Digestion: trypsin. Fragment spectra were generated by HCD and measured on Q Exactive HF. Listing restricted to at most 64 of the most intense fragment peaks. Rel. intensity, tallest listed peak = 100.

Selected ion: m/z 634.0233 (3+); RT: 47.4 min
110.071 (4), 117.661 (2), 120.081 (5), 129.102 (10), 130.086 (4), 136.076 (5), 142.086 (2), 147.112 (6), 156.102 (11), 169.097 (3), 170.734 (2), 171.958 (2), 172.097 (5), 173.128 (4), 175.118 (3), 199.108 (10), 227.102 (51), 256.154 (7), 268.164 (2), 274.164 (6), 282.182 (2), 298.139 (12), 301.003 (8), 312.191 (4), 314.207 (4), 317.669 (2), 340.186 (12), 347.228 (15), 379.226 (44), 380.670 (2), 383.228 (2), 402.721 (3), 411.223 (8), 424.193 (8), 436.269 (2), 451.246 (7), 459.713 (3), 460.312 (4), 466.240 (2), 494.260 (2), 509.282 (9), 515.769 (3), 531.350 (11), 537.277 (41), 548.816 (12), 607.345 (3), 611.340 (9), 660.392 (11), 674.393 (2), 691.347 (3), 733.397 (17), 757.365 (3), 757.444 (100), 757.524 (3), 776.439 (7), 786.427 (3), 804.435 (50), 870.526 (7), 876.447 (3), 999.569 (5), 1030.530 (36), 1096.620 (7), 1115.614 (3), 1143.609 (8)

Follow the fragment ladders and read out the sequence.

At charge 3+, a precursor m/z of 634.0233 gives a neutral mass of 1899.048 Da.

y ladder as read from the C-terminus, with water plus a proton (19.018) as the base:
y1 147.112: +128.094 = K
y(n) 347.228: +200.116 = a gap that could be L/I + S, or T + V
y(n) 460.312: +113.084 = L/I
y(n) 531.350: +71.038 = A
y(n) 660.392: +129.042 = E
y(n) 757.444: +97.052 = P
y(n) 870.526: +113.082 = L/I
y(n) 999.569: +129.043 = E
y(n) 1096.620: +97.051 = P
Spacing between the final y ion and MH+: 803.44 = a gap of unknown composition

Reading from the N-terminal end, the b series starts at a proton (1.007):
b(n) 424.193: +423.186 = a gap of unknown composition
b(n) 537.277: +113.084 = L/I
b(n) 733.397: +196.120 = a gap that could be P + V
b(n) 804.435: +71.038 = A
b(n) 1030.530: +226.095 = a gap that could be E + P
b(n) 1143.609: +113.079 = L/I

That gives {423.186}L{196.120}APELPEAL{200.116}K; these steps do not settle the rest. L stands for leucine or isoleucine, which have the same mass.

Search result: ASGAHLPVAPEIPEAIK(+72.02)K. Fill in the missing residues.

- ASGAH: calculated 423.187, observed 423.186
- PV: calculated 196.121, observed 196.120
- K(+72.02): calculated 200.116, observed 200.116
Its calculated mass is 1899.047 Da, and the precursor gives 1899.048.

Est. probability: 90%
Ions assigned: {"immonium H": 110.071, "y1-H2O": 129.102, "y1-NH3": 130.086, "y1": 147.112, "int. AP": 169.097, "int. PE-CO": 199.108, "int. PE": 227.102, "int. PVA": 268.164, "int. APE": 298.139, "int. IK(+72.02)": 314.207, "b7^2": 317.669, "int. PEI": 340.186, "y2": 347.228, "y6^2": 379.226, "b9^2": 402.721, "int. APEI": 411.223, "b5": 424.193, "b10^2": 451.246, "y3": 460.312, "int. PVAPE": 494.260, "a6": 509.282, "b11^2": 515.769, "y4": 531.350, "b6": 537.277, "y9^2": 548.816, "int. PVAPEI": 607.345, "int. PEAIK(+72.02)": 611.340, "y5": 660.392, "b8": 733.397, "y6": 757.444, "a9": 776.439, "b9-H2O": 786.427, "b9": 804.435, "y7": 870.526, "y8": 999.569, "b11": 1030.530, "y9": 1096.620, "a12": 1115.614, "b12": 1143.609}